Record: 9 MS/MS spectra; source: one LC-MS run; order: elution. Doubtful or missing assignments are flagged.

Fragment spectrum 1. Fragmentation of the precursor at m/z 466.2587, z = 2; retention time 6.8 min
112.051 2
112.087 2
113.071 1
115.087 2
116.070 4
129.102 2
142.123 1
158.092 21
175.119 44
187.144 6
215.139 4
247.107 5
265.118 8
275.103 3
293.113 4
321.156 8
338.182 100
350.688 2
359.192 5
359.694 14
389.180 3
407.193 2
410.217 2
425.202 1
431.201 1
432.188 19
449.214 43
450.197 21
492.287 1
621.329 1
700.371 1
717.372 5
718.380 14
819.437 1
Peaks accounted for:
717.37  y6
359.19  y6²⁺
215.14  b2
129.10  y1-H2O
187.14  a2
Top candidate: ITPEEKSK
Assignment confidence: about even

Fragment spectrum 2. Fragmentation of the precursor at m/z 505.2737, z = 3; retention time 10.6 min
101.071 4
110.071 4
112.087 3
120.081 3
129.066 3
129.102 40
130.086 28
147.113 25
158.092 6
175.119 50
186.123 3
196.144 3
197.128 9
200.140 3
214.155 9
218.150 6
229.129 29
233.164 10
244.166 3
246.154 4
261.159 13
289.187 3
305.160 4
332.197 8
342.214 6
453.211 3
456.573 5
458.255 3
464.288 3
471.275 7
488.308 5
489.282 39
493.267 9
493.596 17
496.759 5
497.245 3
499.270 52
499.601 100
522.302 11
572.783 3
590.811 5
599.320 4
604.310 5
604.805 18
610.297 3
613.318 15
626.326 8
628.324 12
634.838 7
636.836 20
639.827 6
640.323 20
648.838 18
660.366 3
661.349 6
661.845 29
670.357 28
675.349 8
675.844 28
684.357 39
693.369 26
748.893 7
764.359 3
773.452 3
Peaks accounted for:
147.11  y1
218.15  y2
289.19  y3
522.30  y9²⁺
636.84  y11²⁺
613.32  b10²⁺
648.84  b11²⁺
684.36  b12²⁺
129.10  y1-H2O
130.09  y1-NH3
200.14  y2-H2O
628.32  y11-NH3²⁺
453.21  b4-H2O
610.30  b5-NH3
305.16  b5-H2O²⁺
604.31  b10-H2O²⁺
604.81  b10-NH3²⁺
639.83  b11-H2O²⁺
640.32  b11-NH3²⁺
675.35  b12-H2O²⁺
675.84  b12-NH3²⁺
101.07  a1
214.16  a2
499.27  p-H2O³⁺
499.60  p-NH3³⁺
112.09  immonium R-NH3
Top candidate: QINDRLAREEAAK
Assignment confidence: almost certain
Formula: C62H108N22O22; Bonds covered: 5 of 12; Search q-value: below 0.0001

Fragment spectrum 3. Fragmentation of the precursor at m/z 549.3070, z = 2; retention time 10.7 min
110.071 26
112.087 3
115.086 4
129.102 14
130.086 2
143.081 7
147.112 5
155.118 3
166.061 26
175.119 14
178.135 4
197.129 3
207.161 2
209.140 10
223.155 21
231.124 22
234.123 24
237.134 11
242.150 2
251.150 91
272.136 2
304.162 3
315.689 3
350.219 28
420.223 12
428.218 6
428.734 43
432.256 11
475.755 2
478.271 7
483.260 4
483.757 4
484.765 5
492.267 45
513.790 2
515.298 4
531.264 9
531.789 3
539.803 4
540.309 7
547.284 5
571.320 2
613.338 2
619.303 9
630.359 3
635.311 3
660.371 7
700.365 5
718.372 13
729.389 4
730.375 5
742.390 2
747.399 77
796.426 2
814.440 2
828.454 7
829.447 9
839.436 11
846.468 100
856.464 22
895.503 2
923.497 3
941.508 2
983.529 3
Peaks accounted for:
175.12  y1
304.16  y2
315.69  y5²⁺
856.46  y7
428.73  y7²⁺
478.27  y8²⁺
513.79  y9²⁺
143.08  b2
242.15  b3
923.50  b9
613.34  y5-NH3
742.39  y6-NH3
839.44  y7-NH3
420.22  y7-NH3²⁺
115.09  a2
895.50  a9
112.09  immonium R-NH3
Top candidate: AAVPEAVRER
Assignment confidence: highly likely
Formula: C46H80N16O15; Bonds covered: 6 of 9; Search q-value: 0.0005
Probable second peptide in the scan: LHVSIDREK [z=2] - y1 147.11, b2 251.15, b3 350.22, y3 432.26, y4 547.28, y5 660.37, y6 747.40, y7 846.47, y8 983.53

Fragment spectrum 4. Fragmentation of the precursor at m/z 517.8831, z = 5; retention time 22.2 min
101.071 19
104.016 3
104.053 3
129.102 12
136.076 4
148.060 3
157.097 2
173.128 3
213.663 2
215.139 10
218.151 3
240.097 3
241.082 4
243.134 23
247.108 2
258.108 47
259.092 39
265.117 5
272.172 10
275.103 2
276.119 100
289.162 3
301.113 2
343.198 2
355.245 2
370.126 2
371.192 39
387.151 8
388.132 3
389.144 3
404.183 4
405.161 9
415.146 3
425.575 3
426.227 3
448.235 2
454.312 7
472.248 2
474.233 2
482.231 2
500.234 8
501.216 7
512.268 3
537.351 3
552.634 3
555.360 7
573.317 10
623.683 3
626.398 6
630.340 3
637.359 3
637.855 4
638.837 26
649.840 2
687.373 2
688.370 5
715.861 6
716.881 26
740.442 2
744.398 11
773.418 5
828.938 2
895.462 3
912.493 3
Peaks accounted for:
218.15  y2
573.32  y10²⁺
638.84  y11²⁺
426.23  y11³⁺
688.37  y12²⁺
716.88  y13²⁺
773.42  y14²⁺
355.25  b3
454.31  b4
555.36  b5
626.40  b6
740.44  b7
912.49  b9
129.10  y1-H2O
828.94  y15-NH3²⁺
537.35  b5-H2O
895.46  b9-NH3
448.24  b9-NH3²⁺
512.27  b10-NH3²⁺
301.11  internal-GDQ
101.07  immonium Q
104.05  immonium M
Top candidate: VRVVTANGDQLGVMNTRDALEKAK
Assignment confidence: almost certain
Formula: C108H189N35O36S; Bonds covered: 12 of 23; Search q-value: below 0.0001

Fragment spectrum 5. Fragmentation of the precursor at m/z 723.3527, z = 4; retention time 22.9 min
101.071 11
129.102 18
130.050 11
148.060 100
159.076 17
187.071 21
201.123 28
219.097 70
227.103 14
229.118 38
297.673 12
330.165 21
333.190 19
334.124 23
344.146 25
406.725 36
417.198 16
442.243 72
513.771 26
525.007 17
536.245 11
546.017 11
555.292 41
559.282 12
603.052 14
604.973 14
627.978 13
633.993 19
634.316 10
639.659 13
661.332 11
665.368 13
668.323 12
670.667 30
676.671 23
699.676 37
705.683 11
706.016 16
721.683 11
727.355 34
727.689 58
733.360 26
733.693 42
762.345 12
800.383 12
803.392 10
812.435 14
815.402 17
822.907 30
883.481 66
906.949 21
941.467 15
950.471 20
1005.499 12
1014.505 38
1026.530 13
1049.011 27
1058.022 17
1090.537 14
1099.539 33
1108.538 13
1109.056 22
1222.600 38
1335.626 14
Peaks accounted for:
148.06  y1
219.10  y2
334.12  y3
297.67  b6²⁺
665.37  b7
333.19  b7²⁺
812.44  b8
406.73  b8²⁺
883.48  b9
442.24  b9²⁺
555.29  b11²⁺
822.91  b16²⁺
906.95  b18²⁺
604.97  b18³⁺
950.47  b19²⁺
633.99  b19³⁺
1014.51  b20²⁺
676.67  b20³⁺
1058.02  b21²⁺
705.68  b21³⁺
1108.54  b22²⁺
1222.60  b24²⁺
815.40  b24³⁺
130.05  y1-H2O
941.47  b19-H2O²⁺
1005.50  b20-H2O²⁺
1049.01  b21-H2O²⁺
1099.54  b22-H2O²⁺
159.08  internal-AS
187.07  internal-DA
201.12  internal-LD-CO
227.10  internal-PE
229.12  internal-LD
330.17  internal-TLD
344.15  internal-DID
417.20  internal-STLD
536.25  internal-PETHA
101.07  immonium Q
706.02  b21³⁺ M+1
Top candidate: KAASVHAFAPEPETHAPASQSTLDIDAE
Assignment confidence: almost certain
Formula: C125H192N34O45; Bonds covered: 15 of 27; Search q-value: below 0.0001

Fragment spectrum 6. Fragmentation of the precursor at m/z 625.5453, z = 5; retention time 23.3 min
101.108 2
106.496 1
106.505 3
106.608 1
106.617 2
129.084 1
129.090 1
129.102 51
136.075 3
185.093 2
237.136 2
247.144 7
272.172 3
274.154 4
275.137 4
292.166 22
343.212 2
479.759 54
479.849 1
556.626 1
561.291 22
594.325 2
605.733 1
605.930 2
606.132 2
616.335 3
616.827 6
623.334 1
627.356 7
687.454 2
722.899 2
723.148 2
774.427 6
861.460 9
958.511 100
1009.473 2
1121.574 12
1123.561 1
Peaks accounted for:
687.45  y6
623.33  y11²⁺
605.73  y28⁵⁺
237.14  b2
129.10  y1-H2O
101.11  immonium K
605.93  y28⁵⁺ M+1
606.13  y28⁵⁺ M+2
Top candidate: VHGGALALTHKSLHEDIVTQDDVSIRIAK
Assignment confidence: about even
Probable second peptide in the scan: KYPSFGNLAPR [z=2] - y2 272.17, b2 292.17, y6 627.36, y7 774.43, y8 861.46, y9 958.51, y10 1121.57

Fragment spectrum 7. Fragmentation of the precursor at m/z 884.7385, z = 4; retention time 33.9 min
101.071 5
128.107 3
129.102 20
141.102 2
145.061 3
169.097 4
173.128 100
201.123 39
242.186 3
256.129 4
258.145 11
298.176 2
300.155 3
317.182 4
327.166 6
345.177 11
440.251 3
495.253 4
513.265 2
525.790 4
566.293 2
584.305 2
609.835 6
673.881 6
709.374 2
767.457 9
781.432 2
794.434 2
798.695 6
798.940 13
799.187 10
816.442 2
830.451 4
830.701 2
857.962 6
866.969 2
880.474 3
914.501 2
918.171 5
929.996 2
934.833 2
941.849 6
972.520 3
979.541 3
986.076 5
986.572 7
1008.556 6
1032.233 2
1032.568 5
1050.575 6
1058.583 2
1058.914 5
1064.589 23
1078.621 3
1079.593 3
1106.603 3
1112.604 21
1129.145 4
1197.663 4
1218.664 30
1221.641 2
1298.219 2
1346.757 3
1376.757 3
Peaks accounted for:
767.46  y6
1050.58  y9
525.79  y9²⁺
1218.66  y11
609.84  y11²⁺
1346.76  y12
673.88  y12²⁺
986.08  y18²⁺
1078.62  y20²⁺
1129.15  y21²⁺
1197.66  y22²⁺
1376.76  y26²⁺
918.17  y26³⁺
941.85  y27³⁺
979.54  y28³⁺
1008.56  y29³⁺
1032.23  y30³⁺
1064.59  y31³⁺
1112.60  y33³⁺
201.12  b2
258.15  b3
345.18  b4
513.27  b6
1032.57  y9-H2O
327.17  b4-H2O
495.25  b6-H2O
173.13  a2
317.18  a4
880.47  p-NH3⁴⁺
141.10  internal-PA-CO
145.06  internal-GS
169.10  internal-PA
242.19  internal-LK
256.13  internal-SPA
298.18  internal-PVT
440.25  internal-PASLA
101.07  immonium Q
986.57  y18²⁺ M+1
Top candidate: TVGSPASLAGTSLHTGQPVTLTLKPAPADFGIKFR
Assignment confidence: highly likely
Formula: C160H259N43O47; Bonds covered: 16 of 34; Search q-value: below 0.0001

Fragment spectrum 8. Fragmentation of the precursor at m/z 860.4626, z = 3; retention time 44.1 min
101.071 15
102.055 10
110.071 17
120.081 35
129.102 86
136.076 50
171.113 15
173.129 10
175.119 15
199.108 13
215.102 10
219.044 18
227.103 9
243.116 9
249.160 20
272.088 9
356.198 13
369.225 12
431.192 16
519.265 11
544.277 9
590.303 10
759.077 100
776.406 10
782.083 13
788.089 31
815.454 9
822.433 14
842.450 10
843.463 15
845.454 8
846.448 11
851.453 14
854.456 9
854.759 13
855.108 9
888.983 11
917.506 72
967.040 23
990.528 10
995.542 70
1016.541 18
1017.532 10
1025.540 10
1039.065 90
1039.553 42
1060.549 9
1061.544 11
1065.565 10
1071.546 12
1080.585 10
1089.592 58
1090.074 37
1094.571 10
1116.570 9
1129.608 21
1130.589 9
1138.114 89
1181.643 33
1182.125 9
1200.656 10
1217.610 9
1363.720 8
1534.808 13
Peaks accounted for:
175.12  y1
369.23  y3
1181.64  y11
1534.81  y15
917.51  y18²⁺
215.10  b2
1363.72  y13-NH3
815.45  y16-H2O²⁺
431.19  b4-H2O
544.28  b5-H2O
854.46  p-H2O³⁺
101.07  immonium Q
120.08  immonium F
Top candidate: DVFSIPSVSLPGQAPDTTVSVLPPR
Assignment confidence: highly likely
Formula: C116H187N29O37; Bonds covered: 6 of 24; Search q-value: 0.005

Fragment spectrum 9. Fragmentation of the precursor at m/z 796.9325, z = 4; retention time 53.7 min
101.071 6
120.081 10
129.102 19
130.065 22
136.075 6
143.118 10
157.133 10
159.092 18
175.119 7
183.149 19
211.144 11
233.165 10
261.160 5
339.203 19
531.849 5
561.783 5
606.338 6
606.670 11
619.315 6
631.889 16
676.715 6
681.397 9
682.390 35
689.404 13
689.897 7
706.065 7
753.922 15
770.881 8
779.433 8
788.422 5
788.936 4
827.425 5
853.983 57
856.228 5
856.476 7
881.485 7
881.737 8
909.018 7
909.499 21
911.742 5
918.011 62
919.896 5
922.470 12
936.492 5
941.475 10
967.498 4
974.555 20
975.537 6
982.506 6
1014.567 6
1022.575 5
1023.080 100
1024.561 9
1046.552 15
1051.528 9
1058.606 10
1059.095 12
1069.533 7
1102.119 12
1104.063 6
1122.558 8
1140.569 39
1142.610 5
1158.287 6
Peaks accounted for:
175.12  y1
531.85  y9²⁺
631.89  y11²⁺
689.40  y12²⁺
753.92  y13²⁺
853.98  y15²⁺
918.01  y16²⁺
974.56  y17²⁺
1023.08  y18²⁺
682.39  y18³⁺
1058.61  y19²⁺
706.07  y19³⁺
1102.12  y20²⁺
681.40  b7
982.51  b9
1069.53  b10
1140.57  b11
619.32  b12²⁺
909.50  y16-NH3²⁺
1014.57  y18-NH3²⁺
339.20  b3-H2O
1051.53  b10-H2O
1122.56  b11-H2O
561.78  b11-H2O²⁺
183.15  internal-PL-CO
211.14  internal-PL
101.07  immonium Q
159.09  immonium W
Top candidate: KLDGGPLDWSAPIQLSEDAEIHLARLLAR
Assignment confidence: highly likely
Formula: C142H230N40O43; Bonds covered: 12 of 28; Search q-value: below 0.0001

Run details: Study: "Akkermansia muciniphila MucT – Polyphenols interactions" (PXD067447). Species: Akkermansia muciniphila ATCC BAA-835. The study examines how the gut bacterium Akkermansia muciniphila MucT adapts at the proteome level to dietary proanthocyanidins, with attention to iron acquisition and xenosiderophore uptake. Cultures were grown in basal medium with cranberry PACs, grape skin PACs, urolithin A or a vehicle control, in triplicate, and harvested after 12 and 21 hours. Sample conditions: strain: MucT (ATCC BAA-835); material: cells; medium: basal medium; treatment: vehicle control; time: 21 h. For digestion, trypsin was used. Acquired on Orbitrap Exploris 480 with HCD.